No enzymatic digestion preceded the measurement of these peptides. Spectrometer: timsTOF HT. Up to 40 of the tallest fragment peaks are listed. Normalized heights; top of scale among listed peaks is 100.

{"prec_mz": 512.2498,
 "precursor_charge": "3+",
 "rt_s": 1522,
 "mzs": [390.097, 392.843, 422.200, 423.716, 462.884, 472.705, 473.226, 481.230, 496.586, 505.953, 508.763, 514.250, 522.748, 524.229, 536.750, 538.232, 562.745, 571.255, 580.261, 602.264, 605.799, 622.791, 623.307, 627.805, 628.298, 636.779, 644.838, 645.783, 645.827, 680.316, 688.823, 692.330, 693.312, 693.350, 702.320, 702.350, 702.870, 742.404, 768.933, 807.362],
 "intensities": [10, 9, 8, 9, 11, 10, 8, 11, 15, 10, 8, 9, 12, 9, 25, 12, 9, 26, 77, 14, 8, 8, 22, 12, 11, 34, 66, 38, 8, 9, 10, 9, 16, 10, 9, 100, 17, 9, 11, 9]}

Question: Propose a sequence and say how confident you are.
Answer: MDTTFRDAHQSLL (prob. 0.99)

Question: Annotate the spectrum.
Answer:
b9^2+ 538.232
b10^2+ 602.264
b11-H2O^2+ 636.779
y11^2+ 644.838
b11^2+ 645.783
b12-H2O^2+ 693.312
y12-H2O^2+ 693.350
b12^2+ 702.320
y12^2+ 702.350

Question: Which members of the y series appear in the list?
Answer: y11 and y12.

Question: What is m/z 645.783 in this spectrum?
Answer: m/z 645.783 is assigned as b11^2+, that is, the first 11 residues (MDTTFRDAHQS), charge 2+.